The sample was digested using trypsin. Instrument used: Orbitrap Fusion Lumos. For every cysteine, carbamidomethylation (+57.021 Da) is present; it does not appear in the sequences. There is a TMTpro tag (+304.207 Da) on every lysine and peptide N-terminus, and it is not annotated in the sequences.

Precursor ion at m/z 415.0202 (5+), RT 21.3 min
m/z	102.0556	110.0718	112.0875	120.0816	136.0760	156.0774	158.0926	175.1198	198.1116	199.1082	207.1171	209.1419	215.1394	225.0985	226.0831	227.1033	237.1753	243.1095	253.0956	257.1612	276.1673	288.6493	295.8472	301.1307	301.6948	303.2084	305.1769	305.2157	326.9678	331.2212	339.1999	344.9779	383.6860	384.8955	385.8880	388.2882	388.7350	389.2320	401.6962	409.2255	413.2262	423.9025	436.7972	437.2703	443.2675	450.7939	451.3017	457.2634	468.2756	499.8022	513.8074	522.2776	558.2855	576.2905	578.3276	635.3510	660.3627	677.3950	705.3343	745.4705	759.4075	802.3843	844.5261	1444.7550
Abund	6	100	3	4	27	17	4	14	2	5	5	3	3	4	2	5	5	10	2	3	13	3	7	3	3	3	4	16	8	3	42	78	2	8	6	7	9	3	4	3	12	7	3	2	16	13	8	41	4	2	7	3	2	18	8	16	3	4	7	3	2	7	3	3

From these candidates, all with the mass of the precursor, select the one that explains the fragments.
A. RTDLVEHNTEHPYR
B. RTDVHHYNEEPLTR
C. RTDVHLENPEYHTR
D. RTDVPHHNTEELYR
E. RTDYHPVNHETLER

Answer C: RTDVHLENPEYHTR. Ion matches (b and y): 9 for A, 7 for B, 19 for C, 4 for D and 3 for E.

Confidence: 0.99
Ion assignments: 102.06 -> imm(E), 110.07 -> imm(H), 112.09 -> imm(R-NH3), 136.08 -> imm(Y), 158.09 -> y1-NH3, 175.12 -> y1, 198.11 -> y3-H2O++, 199.11 -> internal PE-CO, 207.12 -> y3++, 227.10 -> internal PE, 276.17 -> y2, 288.65 -> y4++, 301.13 -> internal YH, 305.18 -> b5+++, 305.22 -> intact tag, 339.20 -> b3++, 385.89 -> b7+++, 388.74 -> b4++, 401.70 -> y6++, 413.23 -> y3, 423.90 -> b8+++, 457.26 -> b5++, 513.81 -> b6++, 558.29 -> y4-H2O, 576.29 -> y4, 578.33 -> b7++, 635.35 -> b8++, 660.36 -> b3-NH3, 677.40 -> b3, 705.33 -> y5, 802.38 -> y6